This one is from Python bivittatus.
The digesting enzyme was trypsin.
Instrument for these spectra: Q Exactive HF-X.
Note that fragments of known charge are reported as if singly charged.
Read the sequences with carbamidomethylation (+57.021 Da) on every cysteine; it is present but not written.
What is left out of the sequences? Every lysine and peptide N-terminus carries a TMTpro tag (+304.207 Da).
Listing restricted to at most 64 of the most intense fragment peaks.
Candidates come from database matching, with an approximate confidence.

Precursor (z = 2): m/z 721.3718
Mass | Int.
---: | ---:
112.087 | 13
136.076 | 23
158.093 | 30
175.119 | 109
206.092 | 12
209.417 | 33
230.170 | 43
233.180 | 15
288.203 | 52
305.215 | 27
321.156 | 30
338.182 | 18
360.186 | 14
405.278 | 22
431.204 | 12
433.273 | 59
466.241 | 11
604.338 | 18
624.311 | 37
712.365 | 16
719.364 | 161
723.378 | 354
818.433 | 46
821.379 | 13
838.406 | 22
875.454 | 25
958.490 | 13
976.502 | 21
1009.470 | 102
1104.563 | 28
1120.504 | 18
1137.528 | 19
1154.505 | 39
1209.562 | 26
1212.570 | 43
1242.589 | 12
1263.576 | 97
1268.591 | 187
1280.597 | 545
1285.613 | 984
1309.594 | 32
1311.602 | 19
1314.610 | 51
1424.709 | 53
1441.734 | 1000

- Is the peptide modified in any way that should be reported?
  No, none to report.

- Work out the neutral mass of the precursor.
  A neutral mass of 1440.729 Da follows from (m/z − 1.00728) × 2.

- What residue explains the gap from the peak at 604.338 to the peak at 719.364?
  Gap 115.026: aspartate (D), residue mass 115.027.

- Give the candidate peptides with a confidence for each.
  QGNDVGTQYR 99%

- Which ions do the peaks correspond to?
  immonium R-NH3: 112.087
immonium Y: 136.076
y_1-NH3: 158.093
y_1: 175.119
cleaved tag: 305.215
y_2-NH3: 321.156
y_2: 338.182
a_1: 405.278
b_1: 433.273
y_3: 466.241
b_3: 604.338
y_5: 624.311
prec-H2O 2+: 712.365
b_4: 719.364
y_6: 723.378
b_5: 818.433
y_7-NH3: 821.379
y_7: 838.406
b_6: 875.454
b_7-H2O: 958.490
b_7: 976.502
y_9: 1009.470
b_8: 1104.563
prec: 1441.734

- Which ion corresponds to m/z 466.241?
  Ion: y_3. m/z: 466.241. Corresponds to the last 3 residues (QYR), charge 1+.

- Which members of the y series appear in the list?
  y1, y2, y3, y5, y6, y7 and y9.

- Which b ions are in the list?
  b1, b3, b4, b5, b6, b7 and b8.

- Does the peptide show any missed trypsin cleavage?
  None.